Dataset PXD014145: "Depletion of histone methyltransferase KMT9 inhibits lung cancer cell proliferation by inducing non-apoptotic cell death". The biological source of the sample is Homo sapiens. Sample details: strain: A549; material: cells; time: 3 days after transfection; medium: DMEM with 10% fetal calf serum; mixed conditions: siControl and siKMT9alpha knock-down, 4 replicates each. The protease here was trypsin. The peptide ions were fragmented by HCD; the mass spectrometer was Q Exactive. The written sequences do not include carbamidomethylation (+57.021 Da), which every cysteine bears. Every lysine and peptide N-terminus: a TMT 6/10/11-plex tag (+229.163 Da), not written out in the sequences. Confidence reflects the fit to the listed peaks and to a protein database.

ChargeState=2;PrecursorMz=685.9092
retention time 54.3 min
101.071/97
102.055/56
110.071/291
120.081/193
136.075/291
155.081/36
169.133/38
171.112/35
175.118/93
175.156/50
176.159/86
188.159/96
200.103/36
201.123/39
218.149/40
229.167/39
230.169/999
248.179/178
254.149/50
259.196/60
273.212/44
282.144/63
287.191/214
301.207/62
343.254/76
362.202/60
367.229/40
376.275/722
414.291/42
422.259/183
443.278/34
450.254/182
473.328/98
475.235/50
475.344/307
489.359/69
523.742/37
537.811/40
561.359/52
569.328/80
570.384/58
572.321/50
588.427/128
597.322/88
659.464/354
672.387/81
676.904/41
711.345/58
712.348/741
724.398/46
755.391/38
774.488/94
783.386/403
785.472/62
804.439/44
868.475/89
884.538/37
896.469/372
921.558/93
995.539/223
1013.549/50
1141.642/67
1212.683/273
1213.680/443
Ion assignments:
y1 +K: 376.28
y2 +V: 475.34
y3 +L: 588.43
y4 +A: 659.46
y5 +D: 774.49
y6 +F: 921.56
b1 +G: 287.19
b2 +Y: 450.25
b3 +F: 597.32
b4 +D: 712.35
b5 +A: 783.39
b6 +L: 896.47
b7 +V: 995.54
a1: 259.20
a2: 422.26
a3: 569.33
a5: 755.39
a6: 868.48
parent-H2O 2+: 676.90
Imm-F: 120.08
Imm-Y: 136.08
cleaved tag: 230.17
Possible identities:
1. GYFDALVK (0.99)
Theoretical neutral mass: 1369.8011 Da
Error: +2.0 ppm
Explained intensity: 64%
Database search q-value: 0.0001
From protein: BAR/IMD domain-containing adapter protein 2 (BAIAP2, Q9UQB8)
Protein positions: 51-58
Organism: Homo sapiens